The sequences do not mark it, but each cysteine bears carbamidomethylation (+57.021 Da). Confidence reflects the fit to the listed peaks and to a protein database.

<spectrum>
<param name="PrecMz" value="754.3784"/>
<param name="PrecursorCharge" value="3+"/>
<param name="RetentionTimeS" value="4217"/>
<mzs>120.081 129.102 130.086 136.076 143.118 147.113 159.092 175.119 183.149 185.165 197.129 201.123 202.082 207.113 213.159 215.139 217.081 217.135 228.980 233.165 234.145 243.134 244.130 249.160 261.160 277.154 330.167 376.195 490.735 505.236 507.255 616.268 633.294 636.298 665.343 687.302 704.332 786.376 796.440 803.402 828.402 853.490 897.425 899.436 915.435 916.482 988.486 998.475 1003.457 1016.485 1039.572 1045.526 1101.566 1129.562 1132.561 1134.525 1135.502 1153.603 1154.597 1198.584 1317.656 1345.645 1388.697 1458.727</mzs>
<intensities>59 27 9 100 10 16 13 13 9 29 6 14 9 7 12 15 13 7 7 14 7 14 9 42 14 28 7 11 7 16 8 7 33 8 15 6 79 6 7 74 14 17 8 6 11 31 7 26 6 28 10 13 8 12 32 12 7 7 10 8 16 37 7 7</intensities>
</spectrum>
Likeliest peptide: FRDVFYSTISEIVAQENSR - 99%
Mods: none
Formula: C100H153N27O33
Theoretical neutral mass: 2260.1124 Da
Precursor mass error: +0.4 ppm
Explained intensity: 71%
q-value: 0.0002
Neutral mass: 2260.113 Da
Residues the ladder does not order: F1-F5, N17-S18
Explained peaks: 120.08 (immonium F), 136.08 (immonium Y), 175.12 (y1), 185.17 (int(IV-CO)), 197.13 (int(TI-H2O)), 201.12 (int(IS)), 202.08 (int(NS)), 213.16 (int(IV)), 215.14 (int(TI)), 217.08 (int(SE)), 243.13 (int(EI)), 330.17 (int(ISE)), 376.20 (y3), 505.24 (y4), 616.27 (y5-NH3), 633.29 (y5), 665.34 (b5), 687.30 (y6-NH3), 704.33 (y6), 786.38 (y7-NH3), 803.40 (y7), 828.40 (b6), 897.43 (b7-H2O), 915.44 (b7), 916.48 (y8), 988.49 (a8), 998.48 (b8-H2O), 1016.49 (b8), 1045.53 (y9), 1101.57 (a9), 1129.56 (b9), 1132.56 (y10), 1198.58 (b10-H2O), 1317.66 (a11), 1345.65 (b11), 1458.73 (b12)

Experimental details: Recorded for this sample: organism: Metallosphaera javensis and Candidatus Micrarchaeota ARM-1; material: whole cells; treatment: co-culture with symbiont ARM-1. Digestion enzyme: trypsin. How were the spectra acquired? On Orbitrap Exploris 480, using HCD.